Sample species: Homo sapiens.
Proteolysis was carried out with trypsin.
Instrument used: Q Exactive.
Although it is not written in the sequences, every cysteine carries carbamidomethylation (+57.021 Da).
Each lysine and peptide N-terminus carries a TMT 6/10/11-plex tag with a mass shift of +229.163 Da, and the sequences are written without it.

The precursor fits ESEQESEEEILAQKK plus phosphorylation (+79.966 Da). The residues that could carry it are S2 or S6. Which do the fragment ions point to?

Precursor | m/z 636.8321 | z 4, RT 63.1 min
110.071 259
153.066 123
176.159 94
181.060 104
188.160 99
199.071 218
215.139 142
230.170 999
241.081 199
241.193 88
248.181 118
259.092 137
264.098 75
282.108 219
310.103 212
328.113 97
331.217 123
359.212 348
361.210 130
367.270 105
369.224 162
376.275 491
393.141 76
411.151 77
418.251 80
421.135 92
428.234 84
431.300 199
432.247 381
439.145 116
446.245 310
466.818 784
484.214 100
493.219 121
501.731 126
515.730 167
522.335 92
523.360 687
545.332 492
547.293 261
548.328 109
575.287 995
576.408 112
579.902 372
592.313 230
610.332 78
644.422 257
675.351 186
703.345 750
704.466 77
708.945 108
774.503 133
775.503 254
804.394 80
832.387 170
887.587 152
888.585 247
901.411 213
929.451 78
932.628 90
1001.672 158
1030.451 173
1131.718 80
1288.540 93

site: S6 | peptide: ESEQES(ph)EEEILAQKK. b2 at 446.245, b3 at 575.287 and b4 at 703.345 can be explained by S6 but not by S2.

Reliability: almost certain, 99%
Labelled peaks: 230.170 [intact tag]; 575.287 [b3]; 466.818 [y4 2+]; 703.345 [b4]; 523.360 [y5 2+]; 376.275 [y1]; 579.902 [y6 2+]; 359.212 [b1]; 446.245 [b2]; 547.293 [a3]; 644.422 [y7 2+]; 901.411 [b6-H3PO4]; 241.081 [internal-EE-H2O]; 431.300 [y3 2+]; 675.351 [a4]; 1030.451 [b7-H3PO4]; 832.387 [b5]; 259.092 [internal-EE]; 331.217 [a1]; 708.945 [y8 2+]; 367.270 [y2 2+]; 1288.540 [b9-H3PO4]; 932.628 [y4]; 428.234 [b2-H2O]; 418.251 [a2]; 804.394 [a5]